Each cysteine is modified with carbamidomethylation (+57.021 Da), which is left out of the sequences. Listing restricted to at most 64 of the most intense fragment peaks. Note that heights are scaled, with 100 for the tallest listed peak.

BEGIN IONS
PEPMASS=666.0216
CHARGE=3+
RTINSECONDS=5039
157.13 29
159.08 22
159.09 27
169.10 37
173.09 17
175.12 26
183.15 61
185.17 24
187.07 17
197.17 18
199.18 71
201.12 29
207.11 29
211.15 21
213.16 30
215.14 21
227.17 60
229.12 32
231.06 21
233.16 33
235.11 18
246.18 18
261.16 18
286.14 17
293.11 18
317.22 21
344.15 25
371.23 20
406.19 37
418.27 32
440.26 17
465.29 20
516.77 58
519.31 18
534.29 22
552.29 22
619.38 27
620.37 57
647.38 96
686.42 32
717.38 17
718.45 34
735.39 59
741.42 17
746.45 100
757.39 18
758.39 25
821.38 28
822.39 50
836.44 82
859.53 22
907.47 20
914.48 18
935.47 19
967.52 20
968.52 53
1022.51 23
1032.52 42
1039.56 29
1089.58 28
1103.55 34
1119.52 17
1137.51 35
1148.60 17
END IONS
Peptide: KIEYIVLDDATDTTTAVK
Match confidence: very high, 99%
PTMs: none
Precursor mass error: +0.9 ppm
Explained intensity: 41%
Bond coverage: 14 of 17
Species: Cupriavidus metallidurans
Measured neutral mass: 1995.043 Da
Order not shown by the fragments: K1-E3, V17-K18
Matched peaks: 746.45 is b6, 647.38 is b5, 836.44 is y8, 735.39 is y7, 620.37 is y6, 406.19 is IEY internal, 1137.51 is y11, 718.45 is a6, 418.27 is y4, 201.12 is y4-NH3²⁺, 1089.58 is b9, 619.38 is a5, 344.15 is LDD internal, 1022.51 is y10, 859.53 is b7, 534.29 is b4, 317.22 is y3, 907.47 is y9, 371.23 is b3, 519.31 is y5, 246.18 is y2, 1119.52 is y11-H2O, 717.38 is y7-H2O

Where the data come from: The origin of the sample is Cupriavidus metallidurans CH34. The sample: medium: Tris-buffered mineral salt medium with sodium gluconate. The proteins were cleaved with trypsin. Fragment spectra were generated by HCD and measured on Orbitrap Exploris 480.